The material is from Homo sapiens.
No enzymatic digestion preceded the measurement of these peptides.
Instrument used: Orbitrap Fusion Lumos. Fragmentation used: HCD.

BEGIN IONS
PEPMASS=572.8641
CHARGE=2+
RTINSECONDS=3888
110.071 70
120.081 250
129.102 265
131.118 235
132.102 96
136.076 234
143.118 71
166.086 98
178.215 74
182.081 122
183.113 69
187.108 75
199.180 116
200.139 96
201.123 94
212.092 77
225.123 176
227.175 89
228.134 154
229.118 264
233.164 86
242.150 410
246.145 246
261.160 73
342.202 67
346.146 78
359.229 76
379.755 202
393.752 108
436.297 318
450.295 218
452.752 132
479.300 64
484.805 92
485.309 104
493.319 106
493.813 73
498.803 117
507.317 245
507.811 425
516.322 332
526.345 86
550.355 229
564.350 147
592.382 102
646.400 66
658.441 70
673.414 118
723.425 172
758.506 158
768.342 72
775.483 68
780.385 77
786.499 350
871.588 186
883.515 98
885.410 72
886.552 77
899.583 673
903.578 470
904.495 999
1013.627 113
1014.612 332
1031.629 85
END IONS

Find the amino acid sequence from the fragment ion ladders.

For precursor m/z 572.8641 and charge 2+: neutral mass 1143.714 Da.

y ladder, starting at 19.018 for water plus a proton, read from the C-terminus:
y1 132.102: +113.084 = L/I
y2 246.145: +114.043 = N
y3 359.229: +113.084 = L/I
y(n) 775.483: +416.254 = a gap (residues unknown)
y(n) 903.578: +128.095 = K
y(n) 1031.629: +128.051 = Q
How far from the last y ion to MH+? 113.09 = L/I

Series: b; read from: N-terminus; start: a proton (1.007):
b2 242.150: +241.143 = a mass that would fit L/I + Q
b4 526.345: +284.195 = a mass that would fit K + R
b5 673.414: +147.069 = F
b6 786.499: +113.085 = L/I
b7 899.583: +113.084 = L/I
b8 1013.627: +114.044 = N
The gap from the last b ion to the whole peptide (MH+, less water) is 113.08, which corresponds to L/I

Given the precursor mass, the b ion at 526.345 and the y ion at 775.483 break bonds that are 156.10 apart: R

The matching sequence is LQKRFILNL, which has a calculated mass of 1143.713 Da. These steps cannot tell L from I.

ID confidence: 0.99
Fragment ions: 899.583 is b7, 903.578 is y7, 507.811 is y8-NH3++, 242.150 is b2, 786.499 is b6, 1014.612 is y8-NH3, 516.322 is y8++, 229.118 is y2-NH3, 120.081 is imm F, 246.145 is y2, 507.317 is b8++, 450.295 is b7++, 871.588 is a7, 225.123 is b2-NH3, 758.506 is a6, 228.134 is y2-H2O, 564.350 is prec-NH3++, 673.414 is b5, 498.803 is b8-NH3++, 199.180 is int IL-CO, 1013.627 is b8, 393.752 is b6++, 132.102 is y1, 227.175 is int IL, 233.164 is int FI-CO, 526.345 is b4, 1031.629 is y8, 886.552 is y7-NH3, 359.229 is y3, 261.160 is int FI, 775.483 is y6, 342.202 is y3-NH3